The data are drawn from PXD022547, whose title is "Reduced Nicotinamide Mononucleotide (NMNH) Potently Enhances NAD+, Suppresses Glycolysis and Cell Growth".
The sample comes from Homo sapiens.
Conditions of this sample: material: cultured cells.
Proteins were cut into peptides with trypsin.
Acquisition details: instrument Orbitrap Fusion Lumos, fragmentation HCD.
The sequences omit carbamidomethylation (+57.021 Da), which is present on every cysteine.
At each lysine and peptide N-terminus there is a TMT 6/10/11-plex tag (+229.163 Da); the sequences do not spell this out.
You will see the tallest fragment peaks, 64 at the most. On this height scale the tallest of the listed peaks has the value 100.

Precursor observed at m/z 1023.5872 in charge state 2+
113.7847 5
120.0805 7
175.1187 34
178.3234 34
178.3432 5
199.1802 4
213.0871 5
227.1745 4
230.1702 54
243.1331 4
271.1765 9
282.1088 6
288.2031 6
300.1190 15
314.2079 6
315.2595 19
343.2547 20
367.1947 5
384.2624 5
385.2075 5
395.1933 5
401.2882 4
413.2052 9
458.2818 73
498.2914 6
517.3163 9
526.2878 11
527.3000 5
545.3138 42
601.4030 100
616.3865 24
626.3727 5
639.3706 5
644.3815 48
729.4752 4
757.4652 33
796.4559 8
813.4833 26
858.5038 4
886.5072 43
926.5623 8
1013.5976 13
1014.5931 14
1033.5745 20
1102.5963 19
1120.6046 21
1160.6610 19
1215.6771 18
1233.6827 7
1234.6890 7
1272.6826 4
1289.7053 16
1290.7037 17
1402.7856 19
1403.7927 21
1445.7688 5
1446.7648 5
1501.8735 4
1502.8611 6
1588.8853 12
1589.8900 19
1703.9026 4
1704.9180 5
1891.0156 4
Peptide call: LDSVIEFSIPDSLLIR 0.99
Mods: only the fixed ones
Formula: C91[13C]4H157N20[15N]O28
Protein match: Adenylate kinase 2, mitochondrial (AK2, P54819)
Protein's organism: Homo sapiens
Measured neutral mass: 2045.160 Da
Order taken from the database: P10-D11, S12-L13
What each peak is: {"F immonium": 120.0805, "y1": 175.1187, "LL-28 internal": 199.1802, "PD internal": 213.0871, "LL internal": 227.1745, "tag ion": 230.1702, "IE internal": 243.1331, "y2-17": 271.1765, "PDS-18 internal": 282.1088, "y2": 288.2031, "PDS internal": 300.1190, "SLL internal": 314.2079, "a1": 315.2595, "b1": 343.2547, "y3-17": 384.2624, "y3": 401.2882, "SIPD internal": 413.2052, "b2": 458.2818, "y9-18^2+": 498.2914, "a3": 517.3163, "PDSLL internal": 526.2878, "b3-18": 527.3000, "b3": 545.3138, "y5": 601.4030, "a4": 616.3865, "b4-18": 626.3727, "PDSLLI internal": 639.3706, "b4": 644.3815, "a5": 729.4752, "b5": 757.4652, "y7-17": 796.4559, "y7": 813.4833, "b6": 886.5072, "y8": 926.5623, "y9": 1013.5976, "p-18^2+": 1014.5931, "b7": 1033.5745, "b8-18": 1102.5963, "b8": 1120.6046, "y10": 1160.6610, "b9-18": 1215.6771, "b9": 1233.6827, "b9 isotope": 1234.6890, "y11-17": 1272.6826, "y11": 1289.7053, "y11 isotope": 1290.7037, "y12": 1402.7856, "y12 isotope": 1403.7927, "b11": 1445.7688, "b11 isotope": 1446.7648, "y13": 1501.8735, "y14": 1588.8853, "y14 isotope": 1589.8900, "y15": 1703.9026, "y15 isotope": 1704.9180}